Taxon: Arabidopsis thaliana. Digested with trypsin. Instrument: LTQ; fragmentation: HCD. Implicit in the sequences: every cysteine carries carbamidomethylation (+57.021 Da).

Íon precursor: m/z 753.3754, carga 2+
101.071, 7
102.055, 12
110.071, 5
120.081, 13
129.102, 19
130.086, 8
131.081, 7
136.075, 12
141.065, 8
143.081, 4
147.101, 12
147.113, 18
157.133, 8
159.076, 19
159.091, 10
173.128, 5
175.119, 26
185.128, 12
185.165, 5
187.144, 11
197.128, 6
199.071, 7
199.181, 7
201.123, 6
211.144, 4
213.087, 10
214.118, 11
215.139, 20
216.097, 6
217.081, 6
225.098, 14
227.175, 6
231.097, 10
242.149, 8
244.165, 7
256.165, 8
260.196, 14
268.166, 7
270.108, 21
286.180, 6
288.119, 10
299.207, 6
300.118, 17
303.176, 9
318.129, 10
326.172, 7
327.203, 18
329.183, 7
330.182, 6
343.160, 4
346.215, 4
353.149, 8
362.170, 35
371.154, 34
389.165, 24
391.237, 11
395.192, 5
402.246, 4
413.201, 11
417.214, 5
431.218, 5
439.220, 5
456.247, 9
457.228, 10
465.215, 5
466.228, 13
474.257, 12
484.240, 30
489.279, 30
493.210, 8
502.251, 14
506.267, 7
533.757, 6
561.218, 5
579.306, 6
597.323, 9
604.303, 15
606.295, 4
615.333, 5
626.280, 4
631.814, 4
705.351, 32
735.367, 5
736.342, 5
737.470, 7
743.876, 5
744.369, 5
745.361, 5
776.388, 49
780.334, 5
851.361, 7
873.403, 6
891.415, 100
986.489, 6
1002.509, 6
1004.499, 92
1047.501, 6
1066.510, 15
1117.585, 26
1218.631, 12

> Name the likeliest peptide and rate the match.
ASETLLDATDSVQR, high, 99%

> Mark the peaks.
101.071: immonium Q, 102.055: immonium E, 131.081: a2, 141.065: b2-18, 159.076: b2, 175.119: y1, 187.144: internal TL-28, 197.128: internal TL-18, 199.071: internal SE-18, 199.181: internal LL-28, 213.087: internal ET-18, 215.139: internal TL, 217.081: internal SE, 227.175: internal LL, 231.097: internal ET, 270.108: b3-18, 288.119: b3, 300.118: internal SET-18, 303.176: y2, 318.129: internal SET, 371.154: b4-18, 389.165: b4, 402.246: y3, 474.257: a5, 484.240: b5-18, 489.279: y4, 502.251: b5, 597.323: b6-18, 604.303: y5, 615.333: b6, 705.351: y6, 744.369: precursor-18^2, 776.388: y7, 873.403: y8-18, 891.415: y8, 986.489: y9-18, 1004.499: y9, 1117.585: y10, 1218.631: y11

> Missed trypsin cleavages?
No site was missed.

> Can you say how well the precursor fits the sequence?
The m/z should be 753.3757 in theory, so the error is -0.4 ppm.